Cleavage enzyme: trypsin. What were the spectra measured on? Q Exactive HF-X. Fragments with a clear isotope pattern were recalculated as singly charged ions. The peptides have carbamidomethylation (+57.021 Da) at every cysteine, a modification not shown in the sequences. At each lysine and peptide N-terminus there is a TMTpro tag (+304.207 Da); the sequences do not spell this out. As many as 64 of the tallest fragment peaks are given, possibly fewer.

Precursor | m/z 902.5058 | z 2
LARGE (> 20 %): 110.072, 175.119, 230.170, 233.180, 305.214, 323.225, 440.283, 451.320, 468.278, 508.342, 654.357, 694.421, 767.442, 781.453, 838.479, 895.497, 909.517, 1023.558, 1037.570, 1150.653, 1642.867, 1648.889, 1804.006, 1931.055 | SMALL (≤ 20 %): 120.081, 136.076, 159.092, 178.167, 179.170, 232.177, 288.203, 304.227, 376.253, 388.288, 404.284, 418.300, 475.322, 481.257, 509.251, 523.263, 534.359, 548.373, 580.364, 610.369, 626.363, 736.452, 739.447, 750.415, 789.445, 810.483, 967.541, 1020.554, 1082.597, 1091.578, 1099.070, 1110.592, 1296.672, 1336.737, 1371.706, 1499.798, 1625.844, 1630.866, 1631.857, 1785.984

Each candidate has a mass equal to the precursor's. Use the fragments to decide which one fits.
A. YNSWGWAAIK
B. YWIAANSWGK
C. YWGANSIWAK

(B)
The b and y ion matches total 3 for A, 16 for B and 5 for C.

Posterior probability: 99%
Interpreted peaks: 136.08 (imm Y) | 159.09 (imm W) | 305.21 (intact tag) | 440.28 (a1) | 451.32 (y1) | 468.28 (b1) | 508.34 (y2) | 626.36 (a2) | 654.36 (b2) | 694.42 (y3) | 739.45 (a3) | 767.44 (b3) | 781.45 (y4) | 810.48 (a4) | 838.48 (b4) | 895.50 (y5) | 909.52 (b5) | 1020.55 (y7-NH3) | 1023.56 (b6) | 1037.57 (y7) | 1082.60 (a7) | 1110.59 (b7) | 1150.65 (y8) | 1296.67 (b8) | 1336.74 (y9) | 1804.01 (prec)